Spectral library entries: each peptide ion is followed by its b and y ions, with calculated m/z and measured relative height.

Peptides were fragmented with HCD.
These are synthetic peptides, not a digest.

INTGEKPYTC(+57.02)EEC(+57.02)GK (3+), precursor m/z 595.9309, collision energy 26
[204.134, 20] <y2+>
[228.134, 240] <b2+>
[329.182, 40] <b3+>
[364.165, 30] <y3+>
[391.644, 30] <y6++>
[442.168, 20] <y7++>
[493.208, 30] <y4+>
[572.226, 30] <y9++>
[622.250, 50] <y5+>
[636.273, 70] <y10++>
[700.795, 40] <y11++>
[729.305, 310] <y12++>
[779.829, 999] <y13++>
[782.281, 80] <y6+>
[836.851, 539] <y14++>
[883.328, 40] <y7+>
[1143.445, 120] <y9+>

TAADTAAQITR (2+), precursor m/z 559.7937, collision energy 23
[173.092, 999] <b2+>
[175.119, 90] <y1+>
[244.129, 350] <b3+>
[276.167, 210] <y2+>
[359.156, 350] <b4+>
[380.719, 60] <y7++>
[389.251, 170] <y3+>
[438.233, 20] <y8++>
[460.204, 230] <b5+>
[473.751, 270] <y9++>
[509.270, 90] <y10++>
[517.309, 280] <y4+>
[531.241, 210] <b6+>
[588.346, 709] <y5+>
[602.278, 90] <b7+>
[659.383, 569] <y6+>
[730.337, 50] <b8+>
[760.431, 460] <y7+>
[843.421, 60] <b9+>
[875.458, 549] <y8+>
[944.468, 30] <b10+>
[946.495, 979] <y9+>
[1017.532, 30] <y10+>

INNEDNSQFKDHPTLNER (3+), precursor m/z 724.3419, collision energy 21
[175.119, 105] <y1+>
[228.134, 368] <b2+>
[342.177, 53] <b3+>
[365.198, 140] <y6++>
[433.728, 175] <y7++>
[471.220, 105] <b4+>
[491.241, 70] <y8++>
[555.289, 70] <y9++>
[586.247, 105] <b5+>
[692.852, 53] <y11++>
[721.818, 403] <b12++>
[729.389, 491] <y6+>
[736.368, 123] <y12++>
[793.390, 421] <y13++>
[850.903, 579] <y14++>
[915.424, 263] <y15++>
[972.446, 999] <y16++>
[998.953, 53] <b17++>
[1029.467, 280] <y17++>
[1442.630, 70] <b12+>

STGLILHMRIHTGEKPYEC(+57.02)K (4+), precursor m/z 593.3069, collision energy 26
[147.113, 54] <y1+>
[189.087, 250] <b2+>
[246.108, 36] <b3+>
[307.143, 71] <y2+>
[348.655, 71] <y5++>
[359.193, 54] <b4+>
[550.269, 54] <y13+++>
[556.258, 54] <y9++>
[558.975, 18] <b15+++>
[595.956, 125] <y14+++>
[633.650, 196] <y15+++>
[671.345, 285] <y16+++>
[681.330, 36] <y11++>
[696.302, 71] <y5+>
[709.040, 89] <y17+++>
[728.047, 999] <y18+++>
[759.380, 36] <y12++>
[761.729, 89] <y19+++>
[824.900, 36] <y13++>
[837.959, 18] <b15++>
[893.430, 54] <y14++>
[949.972, 18] <y15++>

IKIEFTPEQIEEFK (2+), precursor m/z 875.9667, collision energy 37
[147.113, 230] <y1+>
[242.186, 719] <b2+>
[294.181, 390] <y2+>
[355.270, 440] <b3+>
[423.224, 170] <y3+>
[484.313, 60] <b4+>
[510.256, 40] <y8++>
[552.266, 440] <y4+>
[631.381, 20] <b5+>
[665.350, 300] <y5+>
[732.429, 50] <b6+>
[793.409, 160] <y6+>
[819.425, 30] <y13++>
[922.452, 100] <y7+>
[1019.504, 999] <y8+>
[1086.583, 60] <b9+>
[1120.552, 250] <y9+>
[1267.620, 160] <y10+>
[1396.663, 210] <y11+>
[1509.747, 150] <y12+>

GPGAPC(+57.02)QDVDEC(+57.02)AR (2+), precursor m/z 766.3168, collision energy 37
[155.081, 200] <b2+>
[175.119, 200] <y1+>
[212.103, 619] <b3+>
[246.156, 40] <y2+>
[283.140, 240] <b4+>
[380.193, 20] <b5+>
[406.187, 140] <y3+>
[535.229, 440] <y4+>
[540.224, 10] <b6+>
[576.724, 60] <y9++>
[625.250, 280] <y10++>
[650.256, 250] <y5+>
[660.769, 20] <y11++>
[749.325, 400] <y6+>
[864.352, 380] <y7+>
[992.410, 300] <y8+>
[1152.441, 330] <y9+>
[1249.494, 999] <y10+>
[1320.531, 30] <y11+>
[1377.552, 130] <y12+>

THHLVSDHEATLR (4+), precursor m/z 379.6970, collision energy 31
[175.119, 999] <y1+>
[188.590, 159] <b3++>
[195.129, 48] <y3++>
[239.114, 254] <b2+>
[245.132, 95] <b4++>
[288.203, 174] <y2+>
[294.666, 95] <b5++>
[309.819, 174] <b8+++>
[338.182, 95] <b6++>
[352.833, 79] <b9+++>
[363.698, 491] <y6++>
[376.173, 428] <b3+>
[389.251, 412] <y3+>
[395.696, 254] <b7++>
[421.212, 111] <y7++>
[460.288, 872] <y4+>
[464.728, 587] <y8++>
[472.244, 95] <y12+++>
[489.257, 238] <b4+>
[514.262, 317] <y9++>
[570.804, 63] <y10++>
[588.325, 127] <b5+>
[589.330, 650] <y5+>
[726.389, 127] <y6+>
[790.384, 143] <b7+>
[841.416, 48] <y7+>
[928.448, 79] <y8+>

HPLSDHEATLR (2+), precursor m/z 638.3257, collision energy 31
[175.119, 130] <y1+>
[235.119, 569] <b2+>
[348.203, 30] <b3+>
[363.698, 30] <y6++>
[460.288, 130] <y4+>
[464.728, 100] <y8++>
[521.270, 140] <y9++>
[550.262, 30] <b5+>
[569.796, 999] <y10++>
[589.330, 90] <y5+>
[726.389, 320] <y6+>
[841.416, 70] <y7+>
[928.448, 450] <y8+>
[1041.532, 300] <y9+>
[1138.585, 370] <y10+>

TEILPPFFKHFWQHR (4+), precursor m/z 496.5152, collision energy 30
[175.119, 100] <y1+>
[231.098, 450] <b2+>
[312.178, 40] <y2+>
[344.182, 110] <b3+>
[387.196, 50] <y5++>
[440.236, 80] <y3+>
[455.725, 100] <y6++>
[457.266, 60] <b4+>
[477.247, 160] <y10+++>
[509.598, 999] <y11+++>
[519.773, 30] <y7++>
[547.293, 30] <y12+++>
[593.307, 100] <y8++>
[626.316, 100] <y4+>
[666.841, 120] <y9++>
[715.367, 589] <y10++>
[763.894, 699] <y11++>
[773.384, 110] <y5+>
[820.436, 30] <y12++>
[910.443, 110] <y6+>
[1038.538, 30] <y7+>

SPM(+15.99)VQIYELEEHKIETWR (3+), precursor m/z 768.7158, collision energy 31
[175.119, 470] <y1+>
[185.092, 367] <b2+>
[332.127, 353] <b3+>
[416.737, 88] <y6++>
[431.196, 250] <b4+>
[462.246, 220] <y3+>
[485.267, 279] <y7++>
[549.788, 118] <y8++>
[559.254, 176] <b5+>
[591.289, 338] <y4+>
[614.309, 103] <y9++>
[670.852, 264] <y10++>
[672.339, 896] <b6+>
[704.373, 764] <y5+>
[735.373, 220] <y11++>
[800.887, 73] <b13++>
[816.904, 808] <y12++>
[832.468, 588] <y6+>
[873.446, 602] <y13++>
[921.951, 88] <b15++>
[937.476, 705] <y14++>
[964.444, 103] <b8+>
[969.526, 426] <y7+>
[987.010, 691] <y15++>
[1077.529, 808] <b9+>
[1098.569, 999] <y8+>
[1206.571, 485] <b10+>
[1227.612, 558] <y9+>
[1340.696, 103] <y10+>
[1632.802, 191] <y12+>

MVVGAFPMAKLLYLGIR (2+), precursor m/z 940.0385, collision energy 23
[175.119, 50] <y1+>
[231.116, 70] <b2+>
[330.185, 20] <b3+>
[345.224, 40] <y3+>
[387.206, 30] <b4+>
[458.243, 170] <b5+>
[458.309, 30] <y4+>
[605.312, 240] <b6+>
[621.372, 40] <y5+>
[637.886, 170] <y11++>
[711.421, 250] <y12++>
[734.456, 30] <y6+>
[746.939, 60] <y13++>
[775.450, 280] <y14++>
[824.984, 609] <y15++>
[847.540, 80] <y7+>
[874.518, 60] <y16++>
[904.442, 50] <b9+>
[975.635, 70] <y8+>
[1046.672, 50] <y9+>
[1145.621, 50] <b11+>
[1177.713, 30] <y10+>
[1258.705, 50] <b12+>
[1274.765, 999] <y11+>
[1421.834, 210] <y12+>
[1492.871, 50] <y13+>
[1534.852, 30] <b14+>
[1549.892, 100] <y14+>
[1648.961, 60] <y15+>

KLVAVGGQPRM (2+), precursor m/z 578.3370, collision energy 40
[150.058, 38] <y1+>
[242.186, 170] <b2+>
[341.255, 151] <b3+>
[403.212, 170] <y3+>
[412.292, 113] <b4+>
[511.360, 38] <b5+>
[588.292, 75] <y5+>
[645.314, 773] <y6+>
[744.382, 490] <y7+>
[815.419, 961] <y8+>
[914.488, 999] <y9+>
[1027.572, 377] <y10+>

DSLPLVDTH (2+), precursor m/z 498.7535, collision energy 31
[156.077, 140] <y1+>
[203.066, 180] <b2+>
[257.124, 240] <y2+>
[316.150, 30] <b3+>
[341.182, 819] <y6++>
[372.151, 190] <y3+>
[397.724, 50] <y7++>
[471.220, 230] <y4+>
[526.287, 100] <b5+>
[584.304, 170] <y5+>
[681.357, 999] <y6+>
[794.441, 30] <y7+>

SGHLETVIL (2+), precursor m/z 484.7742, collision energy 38
[132.102, 662] <y1+>
[245.186, 289] <y2+>
[282.120, 999] <b3+>
[313.151, 24] <b6++>
[395.204, 590] <b4+>
[524.246, 566] <b5+>
[625.294, 614] <b6+>
[724.362, 253] <b7+>